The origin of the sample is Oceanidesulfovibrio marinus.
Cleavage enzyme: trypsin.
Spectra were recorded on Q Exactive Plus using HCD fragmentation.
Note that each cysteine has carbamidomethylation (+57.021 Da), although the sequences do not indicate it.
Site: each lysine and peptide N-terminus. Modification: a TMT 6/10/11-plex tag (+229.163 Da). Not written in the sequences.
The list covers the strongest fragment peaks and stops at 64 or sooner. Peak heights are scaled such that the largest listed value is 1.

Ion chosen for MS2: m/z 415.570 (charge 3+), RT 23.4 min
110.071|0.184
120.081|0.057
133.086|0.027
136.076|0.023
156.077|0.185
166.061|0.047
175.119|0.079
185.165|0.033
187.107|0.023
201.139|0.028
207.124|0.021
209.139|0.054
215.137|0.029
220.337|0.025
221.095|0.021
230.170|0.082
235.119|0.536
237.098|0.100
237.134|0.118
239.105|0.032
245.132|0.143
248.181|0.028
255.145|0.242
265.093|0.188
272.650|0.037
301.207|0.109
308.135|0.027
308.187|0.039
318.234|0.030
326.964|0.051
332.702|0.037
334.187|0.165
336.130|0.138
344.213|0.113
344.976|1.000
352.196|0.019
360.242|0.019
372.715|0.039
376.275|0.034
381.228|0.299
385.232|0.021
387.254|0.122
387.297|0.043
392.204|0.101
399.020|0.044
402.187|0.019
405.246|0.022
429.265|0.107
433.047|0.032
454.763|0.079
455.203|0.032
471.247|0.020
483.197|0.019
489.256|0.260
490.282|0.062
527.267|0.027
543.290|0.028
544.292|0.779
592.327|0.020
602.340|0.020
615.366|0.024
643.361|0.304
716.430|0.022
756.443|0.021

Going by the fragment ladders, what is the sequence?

The 3+ precursor ion, m/z 415.570, has neutral mass 1243.688 Da.

y series | from C-terminus | start H2O + H+ (19.018):
y1 156.077: +137.059 = H
y2 255.145: +99.068 = V
y3 392.204: +137.059 = H
y4 489.256: +97.052 = P
y5 602.340: +113.084 = L/I
From the last y ion to the intact peptide (MH+): 642.36 = an unread stretch

The b series is read from the N-terminus and starts from a proton (1.007):
b1 301.207: +300.200 = A with the terminal +229.16
b2 429.265: +128.058 = Q
b3 544.292: +115.027 = D
b4 643.361: +99.069 = V
b5 756.443: +113.082 = L/I

Answer: the peptide is AQDVLPHVH, with calculated mass 1243.688 Da. Note that the steps do not separate L from I.

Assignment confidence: confident
Ions assigned: H immonium 110.071; y1 156.077; intact tag 230.170; y2-H2O 237.134; y4 2+ 245.132; y2 255.145; b1 301.207; int PHV 334.187; y3 392.204; b2 429.265; y4-H2O 471.247; y4 489.256; b3-NH3 527.267; b3 544.292; y5 602.340; a4 615.366; b4 643.361; b5 756.443